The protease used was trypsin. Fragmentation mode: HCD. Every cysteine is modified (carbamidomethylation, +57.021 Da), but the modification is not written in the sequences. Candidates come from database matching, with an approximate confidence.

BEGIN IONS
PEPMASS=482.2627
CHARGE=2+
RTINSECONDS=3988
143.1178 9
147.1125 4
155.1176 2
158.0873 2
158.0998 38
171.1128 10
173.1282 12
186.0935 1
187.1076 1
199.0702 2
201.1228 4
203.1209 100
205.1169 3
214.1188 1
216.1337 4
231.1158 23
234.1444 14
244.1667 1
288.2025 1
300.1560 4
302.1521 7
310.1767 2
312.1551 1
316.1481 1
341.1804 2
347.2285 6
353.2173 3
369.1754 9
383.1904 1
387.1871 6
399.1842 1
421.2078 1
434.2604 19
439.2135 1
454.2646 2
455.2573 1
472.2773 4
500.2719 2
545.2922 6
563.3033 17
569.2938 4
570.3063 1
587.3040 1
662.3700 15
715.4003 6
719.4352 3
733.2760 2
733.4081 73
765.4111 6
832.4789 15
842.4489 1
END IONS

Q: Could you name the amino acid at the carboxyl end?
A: It is lysine (K).

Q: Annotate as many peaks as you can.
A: 147.1125 [y1+]; 234.1444 [y2+]; 347.2285 [y3+]; 434.2604 [y4+]; 563.3033 [y5+]; 662.3700 [y6+]; 733.4081 [y7+]; 832.4789 [y8+]; 231.1158 [b2+]; 302.1521 [b3+]; 216.1337 [y2-H2O+]; 545.2922 [y5-H2O+]; 715.4003 [y7-H2O+]; 203.1209 [a2+]; 143.1178 [VA-CO internal]; 171.1128 [VA internal]; 173.1282 [SL-CO internal]; 201.1228 [SL internal]; 300.1560 [AVE internal]; 316.1481 [VES internal]; 387.1871 [AVES internal]

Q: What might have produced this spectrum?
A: MVAVESLSK, 99%

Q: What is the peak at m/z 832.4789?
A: m/z 832.4789 is y8+: the last 8 residues (VAVESLSK), charge 1+.

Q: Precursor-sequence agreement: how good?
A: The m/z calculates to 482.2626, so the error is +0.2 ppm.

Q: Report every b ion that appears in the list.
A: b2 and b3.